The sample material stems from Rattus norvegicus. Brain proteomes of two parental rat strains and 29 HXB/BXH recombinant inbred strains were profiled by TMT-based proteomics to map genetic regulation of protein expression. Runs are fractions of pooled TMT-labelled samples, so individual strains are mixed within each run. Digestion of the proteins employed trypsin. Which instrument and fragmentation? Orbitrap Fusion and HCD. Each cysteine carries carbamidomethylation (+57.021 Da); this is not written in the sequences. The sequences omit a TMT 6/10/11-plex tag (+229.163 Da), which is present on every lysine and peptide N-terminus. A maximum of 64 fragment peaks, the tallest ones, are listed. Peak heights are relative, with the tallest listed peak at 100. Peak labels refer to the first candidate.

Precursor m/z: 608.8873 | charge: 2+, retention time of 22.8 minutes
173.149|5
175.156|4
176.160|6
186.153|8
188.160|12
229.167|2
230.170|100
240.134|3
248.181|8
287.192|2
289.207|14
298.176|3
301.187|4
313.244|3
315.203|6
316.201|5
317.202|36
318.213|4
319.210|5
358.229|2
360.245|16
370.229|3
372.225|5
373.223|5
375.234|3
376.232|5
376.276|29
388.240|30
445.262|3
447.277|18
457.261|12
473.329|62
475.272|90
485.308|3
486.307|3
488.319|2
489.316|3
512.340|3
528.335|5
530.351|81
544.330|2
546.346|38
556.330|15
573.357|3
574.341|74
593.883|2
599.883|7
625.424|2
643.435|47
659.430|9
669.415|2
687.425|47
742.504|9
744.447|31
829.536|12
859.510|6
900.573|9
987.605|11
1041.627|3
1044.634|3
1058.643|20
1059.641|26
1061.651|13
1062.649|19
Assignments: {"376.28": "y1", "473.33": "y2", "530.35": "y3", "643.44": "y4", "742.50": "y5", "829.54": "y6", "900.57": "y7", "317.20": "b1", "388.24": "b2", "475.27": "b3", "574.34": "b4", "687.43": "b5", "744.45": "b6", "512.34": "y3-H2O", "625.42": "y4-H2O", "370.23": "b2-H2O", "457.26": "b3-H2O", "556.33": "b4-H2O", "669.42": "b5-H2O", "289.21": "a1", "360.25": "a2", "447.28": "a3", "546.35": "a4", "659.43": "a5", "599.88": "prec-H2O++", "230.17": "cleaved tag"}
Candidates:
* SASVLGPK - 99%
Mods: only the fixed ones | Precursor error: +0.6 ppm | Share of listed intensity explained: 78% | Bond coverage: 7 of 7 | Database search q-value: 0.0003 | Measured neutral mass: 1215.760 Da | Residues the ladder does not order: none